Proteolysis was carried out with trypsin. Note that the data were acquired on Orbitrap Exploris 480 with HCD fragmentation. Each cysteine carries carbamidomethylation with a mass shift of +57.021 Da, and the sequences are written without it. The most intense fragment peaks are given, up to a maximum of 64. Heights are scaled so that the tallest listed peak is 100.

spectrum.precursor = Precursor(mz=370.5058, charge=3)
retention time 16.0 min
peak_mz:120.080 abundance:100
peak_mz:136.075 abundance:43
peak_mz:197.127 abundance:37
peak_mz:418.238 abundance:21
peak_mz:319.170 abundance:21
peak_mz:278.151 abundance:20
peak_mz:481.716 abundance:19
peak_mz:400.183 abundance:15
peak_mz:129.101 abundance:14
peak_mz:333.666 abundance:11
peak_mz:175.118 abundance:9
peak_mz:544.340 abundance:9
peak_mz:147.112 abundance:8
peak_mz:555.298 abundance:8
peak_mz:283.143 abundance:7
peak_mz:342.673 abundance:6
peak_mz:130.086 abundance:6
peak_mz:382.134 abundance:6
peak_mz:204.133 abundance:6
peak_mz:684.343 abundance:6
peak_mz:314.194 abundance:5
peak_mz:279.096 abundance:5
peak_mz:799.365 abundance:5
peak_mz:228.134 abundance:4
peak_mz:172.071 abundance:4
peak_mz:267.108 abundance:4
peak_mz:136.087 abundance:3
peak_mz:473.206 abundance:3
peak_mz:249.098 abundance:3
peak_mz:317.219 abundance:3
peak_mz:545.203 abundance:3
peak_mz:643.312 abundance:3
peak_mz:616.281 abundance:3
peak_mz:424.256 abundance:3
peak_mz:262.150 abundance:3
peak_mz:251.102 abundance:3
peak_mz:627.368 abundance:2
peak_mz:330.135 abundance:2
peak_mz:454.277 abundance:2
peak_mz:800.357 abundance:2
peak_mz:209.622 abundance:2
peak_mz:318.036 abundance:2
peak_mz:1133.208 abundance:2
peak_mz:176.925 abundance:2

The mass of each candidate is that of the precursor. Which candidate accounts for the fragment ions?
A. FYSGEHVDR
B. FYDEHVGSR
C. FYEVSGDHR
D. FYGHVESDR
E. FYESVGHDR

B - FYDEHVGSR. Matched b and y ions by option: 4 for A, 12 for B, 4 for C, 4 for D and 4 for E.

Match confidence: confident, 99%
Identified fragments:
* 175.118 = y1
* 262.150 = y2
* 319.170 = y3
* 418.238 = y4
* 209.622 = y4++
* 555.298 = y5
* 278.151 = y5++
* 684.343 = y6
* 342.673 = y6++
* 799.365 = y7
* 400.183 = y7++
* 481.716 = y8++
* 333.666 = y6-H2O++
* 473.206 = y8-NH3++
* 283.143 = a2
* 249.098 = int. EH-H2O
* 251.102 = int. YD-CO
* 267.108 = int. EH
* 279.096 = int. YD
* 382.134 = int. DEH
* 120.080 = immonium F
* 136.075 = immonium Y